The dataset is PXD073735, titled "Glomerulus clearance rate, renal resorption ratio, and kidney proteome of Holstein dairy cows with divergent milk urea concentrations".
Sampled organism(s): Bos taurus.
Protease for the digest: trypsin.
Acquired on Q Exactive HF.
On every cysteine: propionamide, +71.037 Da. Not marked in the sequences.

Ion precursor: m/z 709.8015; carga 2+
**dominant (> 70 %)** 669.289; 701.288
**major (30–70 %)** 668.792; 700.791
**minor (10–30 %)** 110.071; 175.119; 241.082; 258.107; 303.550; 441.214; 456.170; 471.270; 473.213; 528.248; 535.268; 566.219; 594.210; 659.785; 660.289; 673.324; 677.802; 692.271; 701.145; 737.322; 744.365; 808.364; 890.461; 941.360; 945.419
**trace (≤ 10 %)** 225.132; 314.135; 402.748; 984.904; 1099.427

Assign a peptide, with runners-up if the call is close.
QETDHASDM[Oxidation]VNR, 99%

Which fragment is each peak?
110.071: Imm-H
175.119: y1+
241.082: b2-NH3+
258.107: b2+
441.214: y8-CH4SO++
456.170: b4-H2O+
471.270: y4-CH4SO+
473.213: y8++
535.268: y4+
594.210: b5-NH3+
673.324: y6-CH4SO+
677.802: precursor-CH4SO++
700.791: precursor-H2O++
701.288: precursor-NH3++
737.322: y6+
744.365: y7-CH4SO+
808.364: y7+
945.419: y8+

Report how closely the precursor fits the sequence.
-0.5 ppm, based on a calculated m/z of 709.8019.

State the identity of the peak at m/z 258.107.
The signal at m/z 258.107 corresponds to b2+, namely the first 2 residues (QE), charge 1+.

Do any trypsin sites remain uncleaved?
No.